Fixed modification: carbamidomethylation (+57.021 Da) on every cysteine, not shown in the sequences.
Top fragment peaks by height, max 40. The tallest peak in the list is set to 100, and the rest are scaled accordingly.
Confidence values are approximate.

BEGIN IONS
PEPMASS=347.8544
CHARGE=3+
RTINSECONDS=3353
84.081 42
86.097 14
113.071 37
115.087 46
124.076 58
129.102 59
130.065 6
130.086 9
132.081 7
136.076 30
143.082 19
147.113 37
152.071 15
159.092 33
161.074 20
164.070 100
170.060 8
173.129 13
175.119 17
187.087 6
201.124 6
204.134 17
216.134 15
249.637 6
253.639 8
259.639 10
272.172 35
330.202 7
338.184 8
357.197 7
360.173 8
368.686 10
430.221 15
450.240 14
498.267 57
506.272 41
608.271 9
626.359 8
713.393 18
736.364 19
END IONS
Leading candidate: AAWSKPEPR
Reliability: very strong, 99%
Elemental formula: C47H72N14O13; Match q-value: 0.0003; Precursor neutral mass: 1040.541 Da; Residues the ladder does not order: P6-E7
Ion assignments: 498.27 y4, 115.09 a2, 84.08 immonium K-NH3, 272.17 y2, 159.09 immonium W, 143.08 b2, 713.39 y6, 175.12 y1, 450.24 y7++, 626.36 y5, 357.20 y6++, 249.64 y4++

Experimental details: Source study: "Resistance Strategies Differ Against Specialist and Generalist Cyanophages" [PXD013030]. Sample details: organism: Synechococcus; treatment: cyanophage infection. Enzymatic digestion was performed using trypsin. Fragmentation: HCD; instrument: Q Exactive.